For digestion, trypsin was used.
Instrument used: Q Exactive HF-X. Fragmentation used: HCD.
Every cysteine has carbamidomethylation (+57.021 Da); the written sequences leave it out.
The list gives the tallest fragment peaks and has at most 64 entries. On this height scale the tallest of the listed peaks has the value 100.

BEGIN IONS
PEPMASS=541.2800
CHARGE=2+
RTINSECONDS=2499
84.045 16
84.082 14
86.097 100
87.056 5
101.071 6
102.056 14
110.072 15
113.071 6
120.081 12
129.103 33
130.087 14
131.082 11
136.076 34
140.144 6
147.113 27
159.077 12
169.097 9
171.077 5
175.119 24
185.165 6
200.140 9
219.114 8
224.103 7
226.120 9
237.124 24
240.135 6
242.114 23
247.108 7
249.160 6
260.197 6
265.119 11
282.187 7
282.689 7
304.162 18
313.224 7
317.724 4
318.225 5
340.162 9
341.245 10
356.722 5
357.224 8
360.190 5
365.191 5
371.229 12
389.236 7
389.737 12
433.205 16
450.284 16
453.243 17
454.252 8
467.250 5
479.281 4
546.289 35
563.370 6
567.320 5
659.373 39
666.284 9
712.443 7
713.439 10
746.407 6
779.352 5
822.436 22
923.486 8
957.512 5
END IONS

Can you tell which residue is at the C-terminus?
Arginine (R)

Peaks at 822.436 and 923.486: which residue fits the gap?
The residue matching the gap of 101.050 is threonine (T), residue mass 101.048.

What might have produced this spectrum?
ASTYLIEER
Estimated confidence: 99%

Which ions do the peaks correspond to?
86.097: immonium L/I | 659.373: y5 | 546.289: y4 | 136.076: immonium Y | 237.124: int. TY-28 | 175.119: y1 | 242.114: b3-18 | 822.436: y6 | 304.162: y2 | 453.243: y7-18(2+) | 84.045: immonium E-18 | 433.205: y3 | 102.056: immonium E | 159.077: b2 | 265.119: int. TY | 131.082: a2 | 923.486: y7 | 247.108: int. TY-18